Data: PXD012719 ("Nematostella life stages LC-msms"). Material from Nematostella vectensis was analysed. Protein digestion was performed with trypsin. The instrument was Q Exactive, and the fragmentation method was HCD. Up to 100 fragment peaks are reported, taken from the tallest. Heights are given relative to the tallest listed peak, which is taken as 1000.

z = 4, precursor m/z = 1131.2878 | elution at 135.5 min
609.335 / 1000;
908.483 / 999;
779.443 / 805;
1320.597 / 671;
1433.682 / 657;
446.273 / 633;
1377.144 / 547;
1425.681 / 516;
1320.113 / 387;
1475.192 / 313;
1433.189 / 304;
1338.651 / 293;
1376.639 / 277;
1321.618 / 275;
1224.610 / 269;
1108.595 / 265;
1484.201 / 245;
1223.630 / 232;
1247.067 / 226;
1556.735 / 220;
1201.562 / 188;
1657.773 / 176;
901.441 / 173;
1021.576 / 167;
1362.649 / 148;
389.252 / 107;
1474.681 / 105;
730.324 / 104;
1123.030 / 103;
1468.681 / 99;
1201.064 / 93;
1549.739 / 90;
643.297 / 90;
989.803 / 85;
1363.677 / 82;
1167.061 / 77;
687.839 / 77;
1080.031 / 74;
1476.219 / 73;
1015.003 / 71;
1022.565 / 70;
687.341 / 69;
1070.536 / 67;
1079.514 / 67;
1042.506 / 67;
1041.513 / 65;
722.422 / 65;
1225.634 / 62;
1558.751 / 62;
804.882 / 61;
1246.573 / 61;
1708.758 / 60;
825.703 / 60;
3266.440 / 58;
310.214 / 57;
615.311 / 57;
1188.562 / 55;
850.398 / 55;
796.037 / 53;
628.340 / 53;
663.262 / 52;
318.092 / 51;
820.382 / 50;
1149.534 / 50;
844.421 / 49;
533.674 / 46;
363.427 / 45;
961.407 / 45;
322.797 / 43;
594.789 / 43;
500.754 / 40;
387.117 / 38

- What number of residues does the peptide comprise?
  Its length is 40 residues.

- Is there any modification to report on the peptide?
  Yes. The peptide carries the following: carbamidomethylation on C22.

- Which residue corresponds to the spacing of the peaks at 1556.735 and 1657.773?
  A difference of 101.038 is observed; it matches threonine (T), residue mass 101.048.

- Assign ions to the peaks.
  318.09  internal-SDD
389.25  y3+
446.27  y4+
594.79  b10++
609.34  y5+
643.30  b5+
687.34  b12++
687.84  b12++ 13C
722.42  y6+
730.32  b6+
779.44  y7+
820.38  y15-H2O++
901.44  b16++
908.48  y8+
1021.58  y9+
1041.51  b9+
1079.51  b19++
1108.60  y10+
1123.03  b20++
1188.56  b10+
1223.63  y11+
1246.57  b22++
1320.11  b23++
1321.62  y12-NH3+
1338.65  y12+
1376.64  b24++
1377.14  b24++ 13C
1425.68  y13+
1433.19  b25++
1433.68  b25++ 13C
1474.68  b26-H2O++
1475.19  b26-NH3++
1556.74  y14+
1657.77  y15+

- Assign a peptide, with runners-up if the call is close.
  {"WFTHASPTLFNAGTNRPQMSSC(+57.02)FLLTMSDDSIEGIYGTLR": "almost certain"}

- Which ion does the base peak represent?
  Assignment for m/z 609.335: y5+, i.e. the last 5 residues (YGTLR), charge 1+.

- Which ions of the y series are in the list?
  y3, y4, y5, y6, y7, y8, y9, y10, y11, y12, y13, y14 and y15.